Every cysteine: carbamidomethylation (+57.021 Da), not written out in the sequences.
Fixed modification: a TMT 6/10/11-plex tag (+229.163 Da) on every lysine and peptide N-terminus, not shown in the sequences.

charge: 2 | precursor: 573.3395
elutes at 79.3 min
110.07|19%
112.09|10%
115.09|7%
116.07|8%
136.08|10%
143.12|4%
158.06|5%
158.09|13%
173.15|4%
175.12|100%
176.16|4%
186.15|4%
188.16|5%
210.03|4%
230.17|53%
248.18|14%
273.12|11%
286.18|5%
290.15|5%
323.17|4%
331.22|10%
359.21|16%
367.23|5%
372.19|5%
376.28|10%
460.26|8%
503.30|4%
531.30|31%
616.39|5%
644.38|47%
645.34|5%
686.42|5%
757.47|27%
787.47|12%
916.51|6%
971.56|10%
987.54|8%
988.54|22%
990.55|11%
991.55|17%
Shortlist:
#1 ETALLVDR, probability 99%
Mods: only the fixed ones; Molecular formula: C47[13C]4H89N12[15N]O16; Monoisotopic mass: 1144.6655 Da; Precursor error: -0.9 ppm; Matched intensity: 68%; Bonds covered: 7 of 7; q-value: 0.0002; Neutral mass: 1144.664 Da; Order not fixed by the main ion series: none
Explained peaks: 112.09 [R-NH3 immonium] | 158.09 [y(1)-NH3] | 175.12 [y(1)] | 230.17 [intact tag] | 273.12 [y(2)-NH3] | 286.18 [int TAL] | 290.15 [y(2)] | 331.22 [a(1)] | 359.21 [b(1)] | 372.19 [y(3)-NH3] | 460.26 [b(2)] | 503.30 [a(3)] | 531.30 [b(3)] | 616.39 [a(4)] | 644.38 [b(4)] | 686.42 [y(6)] | 757.47 [b(5)] | 787.47 [y(7)] | 971.56 [b(7)]

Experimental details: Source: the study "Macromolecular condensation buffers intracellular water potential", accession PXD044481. The analysed material came from Mus musculus. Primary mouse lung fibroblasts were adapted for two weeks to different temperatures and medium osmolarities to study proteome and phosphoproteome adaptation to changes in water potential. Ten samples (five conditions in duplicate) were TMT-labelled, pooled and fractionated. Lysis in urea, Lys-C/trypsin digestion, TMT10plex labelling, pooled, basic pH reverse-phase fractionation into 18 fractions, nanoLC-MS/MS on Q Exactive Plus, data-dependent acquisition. Sample details: material: primary lung fibroblasts; tmt channels: control, hypoosmotic, hyperosmotic, low temperature, high temperature (duplicates) mixed in one run. Protease: trypsin. Fragmentation used: HCD.